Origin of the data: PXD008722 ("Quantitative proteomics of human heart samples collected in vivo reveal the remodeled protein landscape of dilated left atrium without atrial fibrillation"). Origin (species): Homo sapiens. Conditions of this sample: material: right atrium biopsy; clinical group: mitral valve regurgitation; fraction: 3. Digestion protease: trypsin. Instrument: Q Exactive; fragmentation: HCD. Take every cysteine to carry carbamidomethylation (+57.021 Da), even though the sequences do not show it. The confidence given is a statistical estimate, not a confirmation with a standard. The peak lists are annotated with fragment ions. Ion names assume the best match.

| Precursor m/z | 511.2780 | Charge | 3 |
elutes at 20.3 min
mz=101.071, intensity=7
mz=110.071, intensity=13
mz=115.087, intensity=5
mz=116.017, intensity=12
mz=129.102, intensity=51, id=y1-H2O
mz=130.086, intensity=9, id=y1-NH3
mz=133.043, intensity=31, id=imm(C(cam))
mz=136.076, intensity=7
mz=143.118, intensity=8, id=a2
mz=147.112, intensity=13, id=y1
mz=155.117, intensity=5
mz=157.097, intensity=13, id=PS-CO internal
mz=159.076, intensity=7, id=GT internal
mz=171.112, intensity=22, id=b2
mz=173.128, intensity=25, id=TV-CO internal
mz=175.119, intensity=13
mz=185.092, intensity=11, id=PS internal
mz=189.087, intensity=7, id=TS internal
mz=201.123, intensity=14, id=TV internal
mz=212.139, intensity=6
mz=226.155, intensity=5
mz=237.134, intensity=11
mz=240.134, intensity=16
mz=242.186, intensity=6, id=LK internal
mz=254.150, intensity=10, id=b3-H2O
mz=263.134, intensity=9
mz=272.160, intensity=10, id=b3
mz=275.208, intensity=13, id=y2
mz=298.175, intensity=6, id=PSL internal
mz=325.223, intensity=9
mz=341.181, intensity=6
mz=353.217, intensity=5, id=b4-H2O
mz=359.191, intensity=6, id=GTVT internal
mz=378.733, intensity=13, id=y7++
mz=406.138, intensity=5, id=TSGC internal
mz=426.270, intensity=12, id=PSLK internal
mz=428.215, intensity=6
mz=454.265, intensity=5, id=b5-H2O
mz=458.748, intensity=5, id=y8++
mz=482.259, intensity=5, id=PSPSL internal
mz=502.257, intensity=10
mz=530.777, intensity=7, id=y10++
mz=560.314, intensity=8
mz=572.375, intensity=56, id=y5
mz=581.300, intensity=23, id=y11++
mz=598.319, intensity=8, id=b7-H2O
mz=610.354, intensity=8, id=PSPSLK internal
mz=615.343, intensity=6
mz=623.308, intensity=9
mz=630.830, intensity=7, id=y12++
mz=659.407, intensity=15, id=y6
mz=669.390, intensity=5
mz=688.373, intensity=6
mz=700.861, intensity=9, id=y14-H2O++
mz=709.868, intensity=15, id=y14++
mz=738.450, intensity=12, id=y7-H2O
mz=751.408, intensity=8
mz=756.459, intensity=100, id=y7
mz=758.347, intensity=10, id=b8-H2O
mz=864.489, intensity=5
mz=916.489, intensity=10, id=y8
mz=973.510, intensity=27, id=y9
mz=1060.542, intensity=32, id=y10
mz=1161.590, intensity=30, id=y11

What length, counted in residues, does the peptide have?
15 residues.

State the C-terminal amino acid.
K = lysine.

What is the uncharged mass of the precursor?
1530.812 Da, calculated as (m/z − 1.00728) × 3.

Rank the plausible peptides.
IGTVTSGCPSPSLKK
Match probability: 99%

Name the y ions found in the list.
y1, y2, y5, y6, y7, y8, y9, y10, y11, y12 and y14.

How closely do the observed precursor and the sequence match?
That is an error of +3.0 ppm, since the calculated m/z is 511.2765.